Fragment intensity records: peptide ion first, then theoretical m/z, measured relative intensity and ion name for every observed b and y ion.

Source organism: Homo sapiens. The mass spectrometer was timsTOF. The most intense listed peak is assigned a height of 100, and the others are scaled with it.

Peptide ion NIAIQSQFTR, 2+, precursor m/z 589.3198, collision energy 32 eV
228.134 32 b2
299.171 22 b3
412.255 8 b4
423.235 19 y3
540.314 10 b5
551.294 13 y4
638.326 13 y5
766.384 100 y6
879.468 31 y7
902.473 16 b8
950.505 62 y8
1063.589 10 y9

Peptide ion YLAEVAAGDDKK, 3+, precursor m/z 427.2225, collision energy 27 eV
275.208 50 y2
277.155 80 b2
317.164 49 y6^2+
348.192 32 b3
390.235 51 y3
402.217 66 y8^2+
477.234 35 b4
502.256 45 y10^2+
505.262 23 y4
558.798 34 y11^2+
562.283 94 y5
576.303 35 b5
633.320 100 y6
704.357 97 y7
803.426 49 y8
932.468 27 y9
1003.505 11 y10

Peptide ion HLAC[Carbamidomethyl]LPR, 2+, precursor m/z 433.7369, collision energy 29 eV
251.150 43 b2
272.172 65 y2
322.187 47 b3
385.256 51 y3
482.218 38 b4
545.286 48 y4
595.302 28 b5
616.324 62 y5
729.408 100 y6

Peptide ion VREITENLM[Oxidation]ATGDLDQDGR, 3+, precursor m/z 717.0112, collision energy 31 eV
256.177 78 b2
347.167 75 y3
409.686 37 y7^2+
421.722 69 b7^2+
438.196 100 y8^2+
475.226 68 y4
478.264 53 b8^2+
488.720 91 y9^2+
498.303 25 b4
524.239 61 y10^2+
551.782 84 b9^2+
587.300 49 b10^2+
590.253 45 y5
597.756 61 y11^2+
599.351 44 b5
637.824 60 b11^2+
654.298 46 y12^2+
703.337 37 y6
723.848 84 b13^2+
728.394 49 b6
818.364 51 y7
837.904 48 b15^2+
842.437 33 b7
875.385 55 y8
955.521 44 b8
959.447 61 b17^2+
976.433 77 y9
1047.470 37 y10
1102.556 38 b9
1173.593 15 b10
1194.505 25 y11

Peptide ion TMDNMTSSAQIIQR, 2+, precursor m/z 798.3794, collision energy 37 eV
233.095 47 b2
303.178 21 y2
348.122 51 b3
416.262 100 y3
462.165 32 b4
529.346 40 y4
593.206 35 b5
657.404 21 y5
694.253 18 b6
728.441 67 y6
815.473 32 y7
868.318 52 b8
902.505 61 y8
1003.553 63 y9
1067.413 18 b10
1134.594 15 y10
1363.663 11 y12
1421.640 17 b13